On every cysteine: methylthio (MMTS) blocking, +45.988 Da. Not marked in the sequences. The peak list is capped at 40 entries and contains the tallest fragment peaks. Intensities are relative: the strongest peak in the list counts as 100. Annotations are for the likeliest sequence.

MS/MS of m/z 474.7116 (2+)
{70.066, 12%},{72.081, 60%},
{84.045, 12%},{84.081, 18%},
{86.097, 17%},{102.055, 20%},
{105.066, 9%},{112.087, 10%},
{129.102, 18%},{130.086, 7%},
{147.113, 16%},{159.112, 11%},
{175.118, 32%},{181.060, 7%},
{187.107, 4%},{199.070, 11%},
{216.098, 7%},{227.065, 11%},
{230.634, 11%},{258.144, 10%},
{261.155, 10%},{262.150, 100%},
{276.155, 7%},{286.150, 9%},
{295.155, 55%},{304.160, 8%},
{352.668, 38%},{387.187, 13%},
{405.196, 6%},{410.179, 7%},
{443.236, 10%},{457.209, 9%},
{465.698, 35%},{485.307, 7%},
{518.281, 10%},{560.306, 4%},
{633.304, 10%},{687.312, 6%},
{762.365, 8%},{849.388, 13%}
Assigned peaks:
ion	m/z
y1 +K	147.11
y2 +E	276.16
y3 +E	405.20
y4 +I	518.28
y5 +D	633.30
y1-H2O	129.10
y1-NH3	130.09
y2-H2O	258.14
y3-H2O	387.19
y6-NH3	687.31
b2-H2O	227.07
a1	102.06
imm E-H2O	84.05
imm K-NH3	84.08
imm L/I	86.10
Proposed sequence: EDADIEEK [0.99]
Modified residues: none
Chemical formula: C38H61N9O19
Calculated monoisotopic mass: 947.4084 Da
Precursor error: +0.3 ppm
Share of listed intensity explained: 27%
Cleavages seen: 5 of 7
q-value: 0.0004
Protein: Arginine permease CAN1 (CAN1, P04817)
Position in protein: 6-13
Species: Saccharomyces cerevisiae
Neutral mass: 947.409 Da

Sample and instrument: Organism of origin: Saccharomyces cerevisiae. Experimental condition: material: whole cell lysate, affinity pulldown eluate; medium: YPD; time: mid-exponential phase. Digestion of the proteins employed trypsin. The instrument used was Q Exactive.